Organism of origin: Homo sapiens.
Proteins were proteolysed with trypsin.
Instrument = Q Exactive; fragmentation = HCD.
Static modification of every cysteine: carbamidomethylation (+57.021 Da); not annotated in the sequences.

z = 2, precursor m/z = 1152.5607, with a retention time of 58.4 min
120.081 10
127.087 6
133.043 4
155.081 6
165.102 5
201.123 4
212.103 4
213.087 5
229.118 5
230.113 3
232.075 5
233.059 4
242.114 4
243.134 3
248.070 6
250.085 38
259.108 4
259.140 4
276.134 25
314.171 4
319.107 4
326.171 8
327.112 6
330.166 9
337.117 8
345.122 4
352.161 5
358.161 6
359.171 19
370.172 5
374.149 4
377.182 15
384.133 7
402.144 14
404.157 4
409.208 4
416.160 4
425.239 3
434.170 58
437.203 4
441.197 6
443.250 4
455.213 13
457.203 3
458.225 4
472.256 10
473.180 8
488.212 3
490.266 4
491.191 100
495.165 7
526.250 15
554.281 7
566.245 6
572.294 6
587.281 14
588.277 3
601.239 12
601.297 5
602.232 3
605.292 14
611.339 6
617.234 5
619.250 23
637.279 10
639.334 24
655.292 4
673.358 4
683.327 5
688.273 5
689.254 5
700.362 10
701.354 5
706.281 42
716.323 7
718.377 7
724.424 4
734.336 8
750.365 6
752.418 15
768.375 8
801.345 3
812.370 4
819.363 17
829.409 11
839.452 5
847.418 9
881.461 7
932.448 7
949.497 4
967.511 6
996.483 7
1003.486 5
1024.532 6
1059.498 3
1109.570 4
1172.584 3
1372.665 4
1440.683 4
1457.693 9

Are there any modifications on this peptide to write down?
No reportable modification.

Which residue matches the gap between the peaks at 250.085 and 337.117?
The step is 87.032; serine (S) has residue mass 87.032 and matches it.

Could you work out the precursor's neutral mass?
2303.107 Da, calculated as (m/z − 1.00728) × 2.

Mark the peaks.
y2 at 250.085 | y3 at 337.117 | y4 at 434.170 | y5 at 491.191 | y6 at 619.250 | y7 at 706.281 | y8 at 819.363 | y9 at 932.448 | y10 at 1003.486 | y14 at 1457.693 | b2 at 276.134 | b3 at 377.182 | b4 at 490.266 | b5 at 605.292 | b6 at 718.377 | b7 at 847.418 | b9 at 1059.498 | b10 at 1172.584 | b12 at 1372.665 | y2-H2O at 232.075 | y3-H2O at 319.107 | y4-H2O at 416.160 | y5-H2O at 473.180 | y6-H2O at 601.239 | y7-H2O at 688.273 | y7-NH3 at 689.254 | b2-NH3 at 259.108 | b3-H2O at 359.171 | b4-H2O at 472.256 | b5-H2O at 587.281 | b6-H2O at 700.362 | b6-NH3 at 701.354 | b7-H2O at 829.409 | GP-CO internal at 127.087 | GP internal at 155.081 | LS internal at 201.123 | QT-H2O internal at 212.103 | PD internal at 213.087 | ID internal at 229.118 | QT internal at 230.113 | GPS internal at 242.114 | IE internal at 243.134 | SC internal at 248.070 | IEA internal at 314.171 | PDI internal at 326.171 | PSC-H2O internal at 327.112 | TID internal at 330.166 | PSC internal at 345.122 | DIE internal at 358.161 | SQGP internal at 370.172 | GPSC internal at 402.144 | TIDI internal at 443.250 | DIEP internal at 455.213 | QTID internal at 458.225 | PDIEA internal at 526.250 | PDIEAL internal at 639.334 | imm. F at 120.081 | imm. C(cam) at 133.043

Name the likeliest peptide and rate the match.
FQTIDIEPDIEALLSQGPSCA
Conf.: near certain

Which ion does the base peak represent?
m/z 491.191, ion y5, the last 5 residues (GPSCA), charge 1+.